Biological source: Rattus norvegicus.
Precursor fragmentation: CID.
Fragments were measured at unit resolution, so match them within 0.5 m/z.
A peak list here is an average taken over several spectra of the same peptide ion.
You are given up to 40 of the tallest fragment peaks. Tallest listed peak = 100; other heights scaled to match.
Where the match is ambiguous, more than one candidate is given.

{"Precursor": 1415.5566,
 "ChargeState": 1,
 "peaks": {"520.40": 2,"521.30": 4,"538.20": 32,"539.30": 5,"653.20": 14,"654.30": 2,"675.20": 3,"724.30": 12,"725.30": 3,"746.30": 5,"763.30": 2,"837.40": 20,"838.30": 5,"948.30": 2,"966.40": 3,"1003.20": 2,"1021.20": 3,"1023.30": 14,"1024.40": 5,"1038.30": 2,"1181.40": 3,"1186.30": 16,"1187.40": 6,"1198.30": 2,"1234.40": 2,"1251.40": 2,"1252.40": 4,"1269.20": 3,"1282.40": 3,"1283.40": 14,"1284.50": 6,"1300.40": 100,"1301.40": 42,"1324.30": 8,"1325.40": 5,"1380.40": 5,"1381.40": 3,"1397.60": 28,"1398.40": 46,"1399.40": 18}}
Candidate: DNYGELADC[Carbamidomethyl]C[Carbamidomethyl]AK (secure)
Chemical formula: C56H86N16O23S2; Organism: Rattus norvegicus
Ion assignments: 1300.40 [y11]; 1398.40 [precursor-NH3]; 1301.40 [y11 iso1]; 538.20 [y4]; 1397.60 [precursor-H2O]; 837.40 [y7]; 1186.30 [y10]; 653.20 [y5]; 1023.30 [y9]; 1283.40 [y11-NH3]; 724.30 [y6]; 1187.40 [y10 iso1]; 1284.50 [y11-NH3 iso1]; 539.30 [y4 iso1]; 838.30 [y7 iso1]; 1024.40 [y9 iso1]; 966.40 [y8]; 725.30 [y6 iso1]; 654.30 [y5 iso1]; 1251.40 [b11-H2O]